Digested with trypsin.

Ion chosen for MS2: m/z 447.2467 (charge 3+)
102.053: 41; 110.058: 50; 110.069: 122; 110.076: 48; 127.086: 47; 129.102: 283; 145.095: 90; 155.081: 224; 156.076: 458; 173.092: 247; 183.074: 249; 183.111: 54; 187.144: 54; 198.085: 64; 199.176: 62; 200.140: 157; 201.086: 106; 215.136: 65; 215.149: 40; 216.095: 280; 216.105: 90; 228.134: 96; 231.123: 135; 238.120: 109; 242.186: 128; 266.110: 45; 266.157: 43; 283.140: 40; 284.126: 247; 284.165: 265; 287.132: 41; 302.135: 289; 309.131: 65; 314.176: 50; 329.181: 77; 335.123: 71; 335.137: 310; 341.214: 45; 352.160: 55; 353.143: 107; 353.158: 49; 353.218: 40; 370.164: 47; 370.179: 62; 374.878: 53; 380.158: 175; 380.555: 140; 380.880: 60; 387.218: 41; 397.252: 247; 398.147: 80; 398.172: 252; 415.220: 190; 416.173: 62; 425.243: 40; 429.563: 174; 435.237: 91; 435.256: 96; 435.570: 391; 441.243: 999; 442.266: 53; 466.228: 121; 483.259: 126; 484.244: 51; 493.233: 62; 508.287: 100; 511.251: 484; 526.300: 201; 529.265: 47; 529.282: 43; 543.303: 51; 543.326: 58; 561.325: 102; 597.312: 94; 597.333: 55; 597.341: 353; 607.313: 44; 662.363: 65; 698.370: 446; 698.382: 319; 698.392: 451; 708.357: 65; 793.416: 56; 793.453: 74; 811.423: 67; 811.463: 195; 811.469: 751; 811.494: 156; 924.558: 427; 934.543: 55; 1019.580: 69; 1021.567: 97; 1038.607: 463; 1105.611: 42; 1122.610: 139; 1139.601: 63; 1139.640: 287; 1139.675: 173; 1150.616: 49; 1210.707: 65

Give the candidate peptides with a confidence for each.
EATNILTAELKH
Est. probability: 99%

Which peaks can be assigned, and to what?
102.053 is a1, 110.069 is imm H, 156.076 is y1, 173.092 is a2, 183.074 is b2-18, 200.140 is int(NI-28), 201.086 is b2, 228.134 is int(NI), 242.186 is int(LK), 284.126 is b3-18, 302.135 is b3, 329.181 is int(TNI), 397.252 is y3, 398.172 is b4-18, 415.220 is int(LTAE), 416.173 is b4, 441.243 is parent-18^3+, 442.266 is int(TNIL), 508.287 is y4-18, 511.251 is b5-18, 526.300 is y4, 529.265 is b5, 561.325 is y10-18^2+, 597.333 is y5, 698.382 is y6, 793.453 is y7-18, 811.469 is y7, 924.558 is y8, 1021.567 is y9-17, 1038.607 is y9, 1122.610 is y10-17, 1139.640 is y10

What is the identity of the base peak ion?
The m/z 441.243 peak is parent-18^3+, meaning the whole peptide after loss of water.

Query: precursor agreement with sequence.
The computed m/z is 447.2454; the error is therefore +2.9 ppm.

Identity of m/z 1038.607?
That peak, m/z 1038.607, is y9: the last 9 residues (NILTAELKH), charge 1+.